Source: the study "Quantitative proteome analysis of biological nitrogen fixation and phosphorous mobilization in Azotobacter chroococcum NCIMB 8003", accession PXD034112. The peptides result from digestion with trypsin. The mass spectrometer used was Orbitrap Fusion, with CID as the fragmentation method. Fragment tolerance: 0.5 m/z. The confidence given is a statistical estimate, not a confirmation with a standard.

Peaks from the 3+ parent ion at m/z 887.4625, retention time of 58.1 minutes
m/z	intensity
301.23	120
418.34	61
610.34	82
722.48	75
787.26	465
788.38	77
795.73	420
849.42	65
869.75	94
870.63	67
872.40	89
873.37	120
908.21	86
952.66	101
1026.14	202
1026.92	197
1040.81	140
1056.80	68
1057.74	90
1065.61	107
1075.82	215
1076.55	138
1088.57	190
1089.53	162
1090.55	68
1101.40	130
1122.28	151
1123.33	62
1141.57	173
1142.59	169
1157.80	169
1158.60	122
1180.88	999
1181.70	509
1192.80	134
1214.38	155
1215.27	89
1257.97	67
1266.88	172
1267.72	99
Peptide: KGDPIVFDTDEQPRAETTLEALSK
Assignment confidence: 0.99
PTMs: none; Formula: C115H186N30O42; Calculated monoisotopic mass: 2659.3341 Da; Error: +11.9 ppm; Explained intensity: 51%; Bond coverage: 11 of 23; Precursor neutral mass: 2659.366 Da; Order not fixed by the main ion series: G2-D3, P4-I5, T9-D10, E11-L19, S23-K24
Fragment ions: b3 = 301.23 | y4 = 418.34 | b6 = 610.34 | y14(2+) = 787.26 | b8 = 872.40 | y17(2+) = 952.66 | y18(2+) = 1026.14 | b19(2+) = 1057.74 | y19(2+) = 1075.82 | b10 = 1088.57 | b10 iso1 = 1089.53 | b20(2+) = 1122.28 | b21(2+) = 1157.80 | y21(2+) = 1180.88 | b22(2+) = 1214.38 | y23(2+) = 1266.88